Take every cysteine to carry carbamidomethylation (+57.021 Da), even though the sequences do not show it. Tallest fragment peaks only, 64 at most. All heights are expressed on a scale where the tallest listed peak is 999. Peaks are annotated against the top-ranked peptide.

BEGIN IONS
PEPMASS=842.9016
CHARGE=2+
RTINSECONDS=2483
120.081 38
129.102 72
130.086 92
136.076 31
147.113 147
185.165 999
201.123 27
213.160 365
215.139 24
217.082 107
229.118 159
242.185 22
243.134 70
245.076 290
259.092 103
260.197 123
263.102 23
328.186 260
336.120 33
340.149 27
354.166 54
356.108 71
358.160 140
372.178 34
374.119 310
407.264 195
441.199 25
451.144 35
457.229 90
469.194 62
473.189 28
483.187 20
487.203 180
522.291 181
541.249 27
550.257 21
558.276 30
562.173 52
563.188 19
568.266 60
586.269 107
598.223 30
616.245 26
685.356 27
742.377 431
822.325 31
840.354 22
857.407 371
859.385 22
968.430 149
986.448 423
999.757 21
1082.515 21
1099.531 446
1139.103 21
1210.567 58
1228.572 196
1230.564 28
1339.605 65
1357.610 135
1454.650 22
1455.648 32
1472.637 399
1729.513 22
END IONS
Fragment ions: y1 +K at 147.113, y2 +L at 260.197, y3 +F at 407.264, y4 +D at 522.291, y5 +Y at 685.356, y6 +G at 742.377, y7 +D at 857.407, y8 +E at 986.448, y9 +L at 1099.531, y10 +E at 1228.572, y11 +E at 1357.610, y12 +D at 1472.637, b2 +VL at 213.160, b3 +D at 328.186, b4 +E at 457.229, b5 +E at 586.269, y1-H2O at 129.102, y1-NH3 at 130.086, y2-H2O at 242.185, y8-H2O at 968.430, y10-H2O at 1210.567, y11-H2O at 1339.605, b5-H2O at 568.266, a2 at 185.165, a5 at 558.276, int(LD-CO) at 201.123, int(EL-CO) at 215.139, int(DE-CO) at 217.082, int(LD) at 229.118, int(EL) at 243.134, int(DE) at 245.076, int(EE) at 259.092, int(DF) at 263.102, int(DGY) at 336.120, int(LDE-H2O) at 340.149, int(EEL-H2O) at 354.166, int(DEE-H2O) at 356.108, int(LDE) at 358.160, int(EEL) at 372.178, int(DEE) at 374.119, int(DGYD) at 451.144, int(GYDF) at 483.187, int(LDEE) at 487.203, F immonium at 120.081, Y immonium at 136.076
Suggested sequence: VLDEELEDGYDFLK
Certainty: 99%
Modifications: none | Share of listed intensity explained: 93% | Backbone bonds with an ion: 12 of 13 | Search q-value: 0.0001 | Neutral mass: 1683.789 Da

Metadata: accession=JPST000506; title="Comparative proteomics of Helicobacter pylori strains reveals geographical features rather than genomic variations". The enzyme used for digestion was trypsin.